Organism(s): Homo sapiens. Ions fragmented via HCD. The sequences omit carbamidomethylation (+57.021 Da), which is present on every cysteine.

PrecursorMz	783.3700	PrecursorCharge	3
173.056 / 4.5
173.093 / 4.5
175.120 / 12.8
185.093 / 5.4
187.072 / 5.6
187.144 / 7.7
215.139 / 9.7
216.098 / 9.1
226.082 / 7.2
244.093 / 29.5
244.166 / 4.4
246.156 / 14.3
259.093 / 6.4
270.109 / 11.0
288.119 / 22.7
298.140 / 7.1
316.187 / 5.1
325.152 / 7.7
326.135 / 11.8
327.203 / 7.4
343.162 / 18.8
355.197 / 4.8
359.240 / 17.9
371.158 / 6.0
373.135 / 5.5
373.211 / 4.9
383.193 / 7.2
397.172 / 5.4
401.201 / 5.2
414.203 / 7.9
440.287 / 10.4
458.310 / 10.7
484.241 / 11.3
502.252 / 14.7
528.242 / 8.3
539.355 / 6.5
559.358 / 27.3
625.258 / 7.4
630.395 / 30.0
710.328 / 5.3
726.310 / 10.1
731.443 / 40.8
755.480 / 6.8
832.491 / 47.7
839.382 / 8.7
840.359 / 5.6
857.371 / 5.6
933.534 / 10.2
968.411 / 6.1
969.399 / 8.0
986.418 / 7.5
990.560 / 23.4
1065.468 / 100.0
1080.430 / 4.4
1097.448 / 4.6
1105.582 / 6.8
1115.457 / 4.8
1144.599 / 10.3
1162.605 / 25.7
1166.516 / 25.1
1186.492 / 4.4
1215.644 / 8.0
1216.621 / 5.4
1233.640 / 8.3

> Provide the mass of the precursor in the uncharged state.
In daltons, 2347.088, from (m/z − 1.00728) × 3.

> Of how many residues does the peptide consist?
It has 23 residues.

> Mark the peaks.
- 175.120: y1+
- 246.156: y2+
- 359.240: y3+
- 458.310: y4+
- 559.358: y5+
- 630.395: y6+
- 731.443: y7+
- 832.491: y8+
- 933.534: y9+
- 990.560: y10+
- 1105.582: y11+
- 1162.605: y12+
- 1233.640: y13+
- 244.093: b2+
- 343.162: b3+
- 414.203: b4+
- 528.242: b5+
- 857.371: b8+
- 986.418: b9+
- 1115.457: b10+
- 1186.492: b11+
- 1144.599: y12-H2O+
- 1215.644: y13-H2O+
- 1216.621: y13-NH3+
- 226.082: b2-H2O+
- 325.152: b3-H2O+
- 326.135: b3-NH3+
- 397.172: b4-NH3+
- 625.258: b6-NH3+
- 726.310: b7-NH3+
- 840.359: b8-NH3+
- 968.411: b9-H2O+
- 969.399: b9-NH3+
- 1097.448: b10-H2O+
- 216.098: a2+
- 173.056: internal GD
- 173.093: internal TA
- 259.093: internal EE
- 373.135: internal NEE
- 373.211: internal TATV

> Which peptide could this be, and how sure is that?
- QDVANNTNEEAGDGTTTATVLAR - 99%
Another precursor seems to contribute: ADTLTPEECQQFK (2+), giving b2+ 187.072, b3+ 288.119, b4+ 401.201, b5+ 502.252, y5+ 710.328, y8+ 1065.468, y9+ 1166.516